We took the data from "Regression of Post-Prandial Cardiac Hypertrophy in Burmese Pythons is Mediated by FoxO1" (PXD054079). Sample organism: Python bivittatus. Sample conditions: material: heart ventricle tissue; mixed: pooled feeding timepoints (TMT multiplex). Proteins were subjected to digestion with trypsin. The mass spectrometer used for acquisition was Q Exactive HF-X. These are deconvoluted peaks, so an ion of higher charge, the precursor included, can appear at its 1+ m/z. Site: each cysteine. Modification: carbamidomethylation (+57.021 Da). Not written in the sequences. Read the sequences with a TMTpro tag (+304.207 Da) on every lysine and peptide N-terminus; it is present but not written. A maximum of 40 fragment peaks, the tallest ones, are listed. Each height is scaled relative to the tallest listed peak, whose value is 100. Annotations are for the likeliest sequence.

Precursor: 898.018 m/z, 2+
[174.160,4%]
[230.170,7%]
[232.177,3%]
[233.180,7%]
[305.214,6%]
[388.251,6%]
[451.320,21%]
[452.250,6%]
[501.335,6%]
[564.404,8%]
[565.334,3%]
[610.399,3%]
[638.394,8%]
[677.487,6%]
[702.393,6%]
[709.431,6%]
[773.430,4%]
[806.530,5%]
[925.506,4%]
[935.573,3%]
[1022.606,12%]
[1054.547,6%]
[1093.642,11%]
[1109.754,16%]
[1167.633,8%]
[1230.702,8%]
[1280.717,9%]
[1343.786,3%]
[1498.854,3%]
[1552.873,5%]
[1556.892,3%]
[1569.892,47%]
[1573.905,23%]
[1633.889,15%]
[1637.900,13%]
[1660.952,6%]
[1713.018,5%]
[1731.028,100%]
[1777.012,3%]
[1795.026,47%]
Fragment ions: 1795.03: parent, 451.32: y(1), 1022.61: y(6), 1093.64: y(7), 1280.72: b(9)-CH4SO, 638.39: b(3)-CH4SO, 564.40: y(2), 1167.63: b(8)-CH4SO, 1230.70: y(8), 1054.55: b(7)-CH4SO, 452.25: b(1), 305.21: cleaved tag, 702.39: b(3), 709.43: b(4)-CH4SO, 677.49: y(3), 501.34: b(2)-CH4SO, 806.53: y(4), 925.51: b(6)-CH4SO, 773.43: b(4), 565.33: b(2), 1343.79: y(9), 935.57: y(5)
Peptide: M(ox)LHASEELLK 0.99
Modifications: oxidation on M1
Formula: C67[13C]14H137N15[15N]4O23S
Theoretical neutral mass: 1794.0207 Da
Explained intensity: 42%
Source protein: Nucleoside diphosphate kinase (LOC103059065, A0A9F2NHJ4)
Residues: 41-50
Organism: Python bivittatus